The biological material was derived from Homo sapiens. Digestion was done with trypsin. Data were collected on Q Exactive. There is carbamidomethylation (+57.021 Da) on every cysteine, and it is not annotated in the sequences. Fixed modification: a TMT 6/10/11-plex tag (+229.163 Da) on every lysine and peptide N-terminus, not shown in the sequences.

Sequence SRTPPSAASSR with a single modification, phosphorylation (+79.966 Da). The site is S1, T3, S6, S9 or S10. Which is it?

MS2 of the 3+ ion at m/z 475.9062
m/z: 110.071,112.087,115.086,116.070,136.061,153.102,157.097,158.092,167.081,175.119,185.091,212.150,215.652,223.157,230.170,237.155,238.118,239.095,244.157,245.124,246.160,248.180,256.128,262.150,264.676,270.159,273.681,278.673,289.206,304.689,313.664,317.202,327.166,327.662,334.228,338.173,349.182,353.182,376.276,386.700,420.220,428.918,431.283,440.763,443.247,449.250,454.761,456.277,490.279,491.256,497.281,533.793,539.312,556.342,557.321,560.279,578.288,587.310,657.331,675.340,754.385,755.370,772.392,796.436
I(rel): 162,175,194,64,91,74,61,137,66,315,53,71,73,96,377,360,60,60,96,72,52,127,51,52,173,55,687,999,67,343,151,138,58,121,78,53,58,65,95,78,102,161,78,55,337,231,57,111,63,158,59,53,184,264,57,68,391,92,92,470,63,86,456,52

The ion evidence from b2++ at 237.155 and b1 at 317.202 matches a modified T3 and not a modification on S1. y6 at 578.288, y7 at 675.340 and y8 at 772.392 will fit T3 but will not fit S6. Judged by y6 at 578.288, y7 at 675.340 and y8 at 772.392, the fit is to T3 and not to S9. The site of modification is T3; the peptide is SRT[+79.9663]PPSAASSR.

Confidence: 0.99
Identified fragments: 112.087: immonium R-NH3, 157.097: int. PS-CO, 158.092: y1-NH3, 167.081: int. PS-H2O, 175.119: y1, 185.091: int. PS, 230.170: whole tag, 237.155: b2++, 238.118: int. PSA-H2O, 245.124: y2-NH3, 256.128: int. PSA, 262.150: y2, 278.673: b3-H3PO4++, 289.206: a1, 317.202: b1, 327.166: int. PSAA, 327.662: b3++, 338.173: y7++, 349.182: y3, 353.182: int. PPSA, 386.700: y8++, 420.220: y4, 443.247: parent-H3PO4+++, 454.761: b7-H3PO4++, 456.277: b2-NH3, 490.279: b8-H3PO4++, 491.256: y5, 533.793: b9-H3PO4++, 556.342: b3-H3PO4, 560.279: y6-H2O, 578.288: y6, 657.331: y7-H2O, 675.340: y7, 754.385: y8-H2O, 755.370: y8-NH3, 772.392: y8